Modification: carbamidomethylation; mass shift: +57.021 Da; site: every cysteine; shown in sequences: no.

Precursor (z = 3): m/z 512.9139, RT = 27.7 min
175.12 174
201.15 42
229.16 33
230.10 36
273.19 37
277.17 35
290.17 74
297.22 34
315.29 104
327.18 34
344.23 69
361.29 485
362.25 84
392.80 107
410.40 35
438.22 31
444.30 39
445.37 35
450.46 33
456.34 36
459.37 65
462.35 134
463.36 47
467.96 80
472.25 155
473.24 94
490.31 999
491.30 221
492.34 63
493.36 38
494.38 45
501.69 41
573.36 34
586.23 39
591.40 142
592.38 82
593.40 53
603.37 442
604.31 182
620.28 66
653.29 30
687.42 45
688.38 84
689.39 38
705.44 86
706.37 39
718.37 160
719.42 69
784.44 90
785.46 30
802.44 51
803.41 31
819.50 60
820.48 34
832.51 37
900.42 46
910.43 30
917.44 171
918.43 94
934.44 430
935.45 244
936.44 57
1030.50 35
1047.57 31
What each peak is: 175.12 -> y1 +R, 290.17 -> y2 +D, 361.29 -> y3 +A, 490.31 -> y4 +E, 603.37 -> y5 +L, 718.37 -> y6 +D, 832.51 -> y7 +N, 315.29 -> b3 +KSV, 462.35 -> b4 +F, 591.40 -> b5 +E, 705.44 -> b6 +N, 819.50 -> b7 +N, 410.40 -> b7++, 934.44 -> b8 +D, 467.96 -> b8++, 1047.57 -> b9 +L, 273.19 -> y2-NH3, 472.25 -> y4-H2O, 297.22 -> b3-H2O, 444.30 -> b4-H2O, 573.36 -> b5-H2O, 687.42 -> b6-H2O, 688.38 -> b6-NH3, 802.44 -> b7-NH3, 917.44 -> b8-NH3, 362.25 -> y3 isotope, 463.36 -> b4 isotope, 491.30 -> y4 isotope, 604.31 -> y5 isotope, 689.39 -> b6-NH3 isotope, 706.37 -> b6 isotope, 719.42 -> y6 isotope, 803.41 -> b7-NH3 isotope, 820.48 -> b7 isotope, 918.43 -> b8-NH3 isotope, 935.45 -> b8 isotope
Top candidate: KSVFENNDLEADR 99%
Formula: C64H101N19O25 | Calculated monoisotopic mass: 1535.7216 Da | Precursor mass error: -1.1 ppm | Share of listed intensity explained: 79% | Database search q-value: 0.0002 | Neutral mass: 1535.720 Da

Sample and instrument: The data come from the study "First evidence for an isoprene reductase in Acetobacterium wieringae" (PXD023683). Conditions of this sample: organism: enrichment culture (Acetobacterium wieringae and Comamonas sp.); material: cells; medium: H2/bicarbonate minimal medium; treatment: isoprene; time: 10 days. Protein cleavage by trypsin. The measurements used Orbitrap Fusion Lumos as the mass spectrometer and HCD for fragmentation. Fragment masses are of low resolution, good to about 0.5 m/z.